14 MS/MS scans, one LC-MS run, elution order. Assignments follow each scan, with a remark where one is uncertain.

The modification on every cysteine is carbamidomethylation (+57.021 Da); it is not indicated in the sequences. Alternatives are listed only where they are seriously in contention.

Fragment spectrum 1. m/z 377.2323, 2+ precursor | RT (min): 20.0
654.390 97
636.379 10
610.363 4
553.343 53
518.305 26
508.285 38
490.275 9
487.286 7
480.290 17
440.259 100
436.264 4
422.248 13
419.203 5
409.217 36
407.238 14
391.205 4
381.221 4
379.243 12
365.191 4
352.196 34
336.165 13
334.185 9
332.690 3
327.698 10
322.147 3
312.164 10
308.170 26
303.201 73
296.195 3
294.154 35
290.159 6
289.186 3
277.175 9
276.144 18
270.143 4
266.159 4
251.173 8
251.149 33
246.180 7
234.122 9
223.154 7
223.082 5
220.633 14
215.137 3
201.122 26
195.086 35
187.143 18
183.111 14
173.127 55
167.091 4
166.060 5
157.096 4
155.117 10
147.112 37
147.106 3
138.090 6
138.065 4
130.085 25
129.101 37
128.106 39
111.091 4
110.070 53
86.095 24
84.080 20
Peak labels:
m/z 84.080: K-NH3 immonium
m/z 86.095: L/I immonium
m/z 110.070: H immonium
m/z 129.101: y1-H2O
m/z 130.085: y1-NH3
m/z 147.112: y1
m/z 157.096: internal-GV
m/z 167.091: internal-HG-CO
m/z 173.127: a2
m/z 183.111: b2-H2O
m/z 187.143: internal-TL-CO
m/z 195.086: internal-HG
m/z 201.122: b2
m/z 215.137: internal-TL
m/z 220.633: y4^2
m/z 223.154: internal-LH-CO
m/z 246.180: y2
m/z 251.149: internal-LH
m/z 277.175: y5^2
m/z 294.154: internal-HGV
m/z 296.195: b3-H2O
m/z 303.201: y3
m/z 308.170: internal-LHG
m/z 327.698: y6^2
m/z 334.185: internal-TLH-H2O
m/z 352.196: internal-TLH
m/z 407.238: internal-LHGV
m/z 409.217: internal-TLHG
m/z 422.248: y4-H2O
m/z 440.259: y4
m/z 480.290: a5
m/z 490.275: b5-H2O
m/z 508.285: b5
m/z 553.343: y5
m/z 636.379: y6-H2O
m/z 654.390: y6
Suggested sequence: VTLHGVK - fairly confident

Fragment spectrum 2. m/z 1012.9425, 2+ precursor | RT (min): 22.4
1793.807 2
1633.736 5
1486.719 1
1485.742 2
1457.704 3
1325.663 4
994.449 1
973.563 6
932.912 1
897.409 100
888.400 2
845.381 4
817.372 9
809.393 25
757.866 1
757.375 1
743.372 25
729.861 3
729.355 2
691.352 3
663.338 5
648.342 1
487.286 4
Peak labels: no assignments
Suggested sequence: no reliable match

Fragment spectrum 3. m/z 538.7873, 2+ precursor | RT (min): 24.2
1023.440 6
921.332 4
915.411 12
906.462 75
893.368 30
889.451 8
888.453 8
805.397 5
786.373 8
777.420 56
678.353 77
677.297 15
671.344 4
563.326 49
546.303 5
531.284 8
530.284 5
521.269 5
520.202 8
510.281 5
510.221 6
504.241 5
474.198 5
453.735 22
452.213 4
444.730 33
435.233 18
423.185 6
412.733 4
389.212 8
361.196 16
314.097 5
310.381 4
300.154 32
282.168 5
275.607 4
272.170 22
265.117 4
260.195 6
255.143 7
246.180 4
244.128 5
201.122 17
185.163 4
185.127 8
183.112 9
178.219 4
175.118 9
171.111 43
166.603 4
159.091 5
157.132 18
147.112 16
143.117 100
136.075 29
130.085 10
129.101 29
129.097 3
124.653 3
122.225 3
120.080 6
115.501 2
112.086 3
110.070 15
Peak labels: no assignments
Suggested sequence: none found

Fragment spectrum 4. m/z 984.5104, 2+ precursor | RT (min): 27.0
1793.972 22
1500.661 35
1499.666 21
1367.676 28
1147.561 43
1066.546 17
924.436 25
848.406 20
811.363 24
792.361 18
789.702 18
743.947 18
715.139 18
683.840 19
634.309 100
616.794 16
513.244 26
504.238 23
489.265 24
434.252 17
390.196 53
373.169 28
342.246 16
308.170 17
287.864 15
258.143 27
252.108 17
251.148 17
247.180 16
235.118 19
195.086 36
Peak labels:
m/z 195.086: b2
m/z 251.148: internal-HL
m/z 252.108: internal-HN
m/z 258.143: y2-H2O
m/z 308.170: b3
m/z 373.169: y3-NH3
m/z 390.196: y3
m/z 489.265: y4
m/z 504.238: b9-H2O^2
m/z 513.244: b9^2
m/z 634.309: b11^2
m/z 683.840: b12^2
m/z 811.363: b7
m/z 924.436: b8
Suggested sequence: GHLHNHDITIEVIVNEK - confident

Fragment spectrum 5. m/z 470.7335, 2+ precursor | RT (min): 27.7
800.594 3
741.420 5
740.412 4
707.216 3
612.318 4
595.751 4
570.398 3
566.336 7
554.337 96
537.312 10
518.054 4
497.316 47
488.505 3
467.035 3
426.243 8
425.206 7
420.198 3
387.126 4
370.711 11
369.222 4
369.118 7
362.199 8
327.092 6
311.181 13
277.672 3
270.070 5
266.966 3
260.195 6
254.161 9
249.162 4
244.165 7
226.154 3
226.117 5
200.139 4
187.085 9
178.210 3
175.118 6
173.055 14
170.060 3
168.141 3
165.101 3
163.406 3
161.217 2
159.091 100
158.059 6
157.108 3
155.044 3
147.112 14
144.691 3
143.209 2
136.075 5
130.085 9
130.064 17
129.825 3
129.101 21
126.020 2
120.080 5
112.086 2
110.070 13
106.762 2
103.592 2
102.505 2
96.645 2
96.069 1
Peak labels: no assignments
Suggested sequence: unassigned

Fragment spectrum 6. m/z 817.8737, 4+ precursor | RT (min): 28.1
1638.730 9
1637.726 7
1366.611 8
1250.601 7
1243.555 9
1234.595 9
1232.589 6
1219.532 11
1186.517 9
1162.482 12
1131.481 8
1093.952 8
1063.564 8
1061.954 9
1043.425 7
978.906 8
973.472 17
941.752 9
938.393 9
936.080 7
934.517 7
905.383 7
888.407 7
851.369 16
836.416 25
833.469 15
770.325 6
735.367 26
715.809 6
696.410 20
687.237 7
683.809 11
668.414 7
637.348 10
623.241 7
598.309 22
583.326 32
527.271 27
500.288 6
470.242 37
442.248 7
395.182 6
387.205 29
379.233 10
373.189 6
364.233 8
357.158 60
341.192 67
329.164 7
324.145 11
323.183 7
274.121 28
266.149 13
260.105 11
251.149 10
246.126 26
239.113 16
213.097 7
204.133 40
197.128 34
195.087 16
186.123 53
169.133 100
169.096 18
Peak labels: no assignments
Suggested sequence: none found

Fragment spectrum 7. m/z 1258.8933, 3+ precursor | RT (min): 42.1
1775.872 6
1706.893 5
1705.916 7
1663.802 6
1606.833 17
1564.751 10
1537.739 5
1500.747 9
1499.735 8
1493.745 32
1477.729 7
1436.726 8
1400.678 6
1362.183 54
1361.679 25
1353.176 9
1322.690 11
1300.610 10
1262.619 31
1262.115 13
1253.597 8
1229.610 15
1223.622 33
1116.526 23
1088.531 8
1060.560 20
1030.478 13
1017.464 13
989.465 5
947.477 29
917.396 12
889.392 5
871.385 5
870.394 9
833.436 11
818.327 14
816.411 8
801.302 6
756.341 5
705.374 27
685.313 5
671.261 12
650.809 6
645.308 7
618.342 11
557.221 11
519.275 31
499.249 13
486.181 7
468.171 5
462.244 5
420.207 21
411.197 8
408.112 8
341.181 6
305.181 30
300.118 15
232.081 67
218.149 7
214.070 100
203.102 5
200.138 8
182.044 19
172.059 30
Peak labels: no assignments
Suggested sequence: no reliable match

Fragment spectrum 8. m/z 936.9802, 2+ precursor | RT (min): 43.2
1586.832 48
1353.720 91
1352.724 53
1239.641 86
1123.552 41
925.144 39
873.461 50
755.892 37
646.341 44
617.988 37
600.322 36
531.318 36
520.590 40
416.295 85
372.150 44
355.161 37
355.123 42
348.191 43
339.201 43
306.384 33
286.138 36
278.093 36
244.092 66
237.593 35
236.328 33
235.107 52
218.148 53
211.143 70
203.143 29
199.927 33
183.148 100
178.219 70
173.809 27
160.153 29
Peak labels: no assignments
Suggested sequence: unassigned

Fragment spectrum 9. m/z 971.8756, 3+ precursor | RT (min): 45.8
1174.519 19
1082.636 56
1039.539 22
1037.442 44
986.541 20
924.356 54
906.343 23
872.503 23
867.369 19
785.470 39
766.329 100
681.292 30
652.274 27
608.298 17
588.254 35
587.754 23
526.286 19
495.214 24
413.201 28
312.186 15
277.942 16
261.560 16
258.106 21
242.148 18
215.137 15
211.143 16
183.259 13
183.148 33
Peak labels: no assignments
Suggested sequence: no confident match

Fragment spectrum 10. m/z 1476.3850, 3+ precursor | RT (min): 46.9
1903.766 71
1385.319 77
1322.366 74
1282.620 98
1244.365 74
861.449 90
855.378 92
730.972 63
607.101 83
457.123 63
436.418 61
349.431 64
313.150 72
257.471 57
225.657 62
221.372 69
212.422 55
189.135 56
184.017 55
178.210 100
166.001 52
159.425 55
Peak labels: no assignments
Suggested sequence: unassigned

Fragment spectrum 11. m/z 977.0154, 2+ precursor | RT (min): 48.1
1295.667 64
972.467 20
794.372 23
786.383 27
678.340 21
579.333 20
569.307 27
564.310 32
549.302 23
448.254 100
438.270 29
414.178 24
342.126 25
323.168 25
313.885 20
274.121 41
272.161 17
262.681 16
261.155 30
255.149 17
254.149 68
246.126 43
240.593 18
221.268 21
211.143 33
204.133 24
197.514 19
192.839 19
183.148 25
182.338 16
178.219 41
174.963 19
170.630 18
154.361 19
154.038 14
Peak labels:
m/z 254.149: b3-H2O
m/z 261.155: y2
m/z 272.161: b3
m/z 438.270: internal-PIIN
m/z 564.310: y5
m/z 569.307: internal-PIINM
m/z 972.467: y8
m/z 1295.667: y11
Suggested sequence: GTIICIPIINMYGFVNK - leaning

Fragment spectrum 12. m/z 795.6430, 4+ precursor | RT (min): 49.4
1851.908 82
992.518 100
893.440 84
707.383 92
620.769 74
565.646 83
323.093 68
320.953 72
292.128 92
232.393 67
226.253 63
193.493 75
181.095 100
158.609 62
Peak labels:
m/z 292.128: b2
m/z 707.383: y5
m/z 893.440: y7
m/z 992.518: y8
Suggested sequence: YQQLSDDLAQFDLFKDFIVADYHIFK - tentative

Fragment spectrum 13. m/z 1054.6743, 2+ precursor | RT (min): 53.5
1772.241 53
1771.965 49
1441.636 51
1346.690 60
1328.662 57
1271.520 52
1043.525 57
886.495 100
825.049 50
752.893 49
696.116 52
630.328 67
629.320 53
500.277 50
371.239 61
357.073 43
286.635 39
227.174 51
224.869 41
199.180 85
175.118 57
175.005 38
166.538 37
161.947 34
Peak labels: no assignments
Suggested sequence: unknown

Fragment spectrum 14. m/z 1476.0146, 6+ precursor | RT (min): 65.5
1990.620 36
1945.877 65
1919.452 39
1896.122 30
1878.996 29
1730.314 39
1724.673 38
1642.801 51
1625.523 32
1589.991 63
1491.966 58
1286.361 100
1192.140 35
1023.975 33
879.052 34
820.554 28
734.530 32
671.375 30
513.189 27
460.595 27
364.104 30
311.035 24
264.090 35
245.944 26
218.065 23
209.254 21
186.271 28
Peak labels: no assignments
Suggested sequence: no confident match

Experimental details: Source organism: Flavobacterium johnsoniae UW101. Recorded for this sample: strain: UW101; material: soluble fraction; extract: SDS-PAGE gel bands, trypsin digest. Digest: trypsin. The instrument was Orbitrap Fusion Lumos.